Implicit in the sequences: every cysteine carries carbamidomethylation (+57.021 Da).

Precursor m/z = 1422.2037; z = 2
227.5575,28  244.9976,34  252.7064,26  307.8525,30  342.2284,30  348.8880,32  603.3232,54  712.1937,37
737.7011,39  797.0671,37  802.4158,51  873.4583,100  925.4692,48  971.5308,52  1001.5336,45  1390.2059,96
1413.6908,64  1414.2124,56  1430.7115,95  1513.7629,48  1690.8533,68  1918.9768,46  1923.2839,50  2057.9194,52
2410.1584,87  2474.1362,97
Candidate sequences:
1) AGIKPEDVDEVLM[Oxidation]GCVLQAAQGQSVGR | strong, 90%
Elemental formula: C118H199N35O42S2
Calculated monoisotopic mass: 2842.3953 Da
Precursor error: -0.9 ppm
Backbone bonds with an ion: 7 of 26
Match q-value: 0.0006
Protein: Acetyl-CoA acetyltransferase (HMP0721_1667, E6MHW2)
Observed mass: 2842.393 Da
Residues the ladder does not order: A1-K4, P5-D9, E10-V11, L12-M13, G14-Q18, A20-Q21, G22-R27
Annotation: {"y9+": 873.4583, "y23+": 2474.1362, "precursor-CH4SO++": 1390.2059, "y14+": 1430.7115, "y16+": 1690.8533, "b13+": 1413.6908, "y6+": 603.3232, "y8+": 802.4158, "y15-CH4SO+": 1513.7629, "b9+": 925.4692, "y18+": 1918.9768}

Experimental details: The study's record names Anaerostipes caccae and Pseudoramibacter alactolyticus. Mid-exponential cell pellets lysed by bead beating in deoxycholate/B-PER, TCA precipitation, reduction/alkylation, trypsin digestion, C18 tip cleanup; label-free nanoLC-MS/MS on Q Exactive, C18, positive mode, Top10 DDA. Recorded for this sample: material: cells; time: mid-exponential phase. Digested with trypsin. The spectra come from Q Exactive, and fragmentation was by HCD.